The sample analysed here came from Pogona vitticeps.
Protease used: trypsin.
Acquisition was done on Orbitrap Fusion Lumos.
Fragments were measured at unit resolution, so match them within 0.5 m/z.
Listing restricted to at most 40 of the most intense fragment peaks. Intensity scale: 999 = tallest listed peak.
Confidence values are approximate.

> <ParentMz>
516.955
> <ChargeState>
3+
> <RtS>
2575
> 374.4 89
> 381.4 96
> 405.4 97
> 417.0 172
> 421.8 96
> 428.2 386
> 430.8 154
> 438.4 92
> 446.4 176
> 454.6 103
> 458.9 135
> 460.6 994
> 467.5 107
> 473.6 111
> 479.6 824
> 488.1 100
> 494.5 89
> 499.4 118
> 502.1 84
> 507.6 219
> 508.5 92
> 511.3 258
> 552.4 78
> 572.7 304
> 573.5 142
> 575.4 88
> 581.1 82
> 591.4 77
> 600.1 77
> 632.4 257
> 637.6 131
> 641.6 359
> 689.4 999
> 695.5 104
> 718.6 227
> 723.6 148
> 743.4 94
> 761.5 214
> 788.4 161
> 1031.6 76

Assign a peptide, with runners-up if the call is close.
LGPHLDKVGGEALSR
Match confidence: high

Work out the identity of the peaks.
ion	m/z
b7^2+	381.4
b4	405.4
b8-H2O^2+	421.8
y12^3+	428.2
b8^2+	430.8
y4	446.4
y9^2+	458.9
y13^3+	460.6
y14^3+	479.6
b10^2+	488.1
prec-H2O^3+	511.3
b11^2+	552.4
y11^2+	572.7
y5	575.4
y6	632.4
y12^2+	641.6
y7	689.4
y14^2+	718.6
b7-H2O	743.4
b7	761.5
y8	788.4
y10	1031.6

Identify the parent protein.
Hemoglobin subunit alpha-D-like (LOC110089112, A0A6J0V5V6), residues 18 to 32.

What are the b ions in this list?
b4, b7, b8, b10 and b11.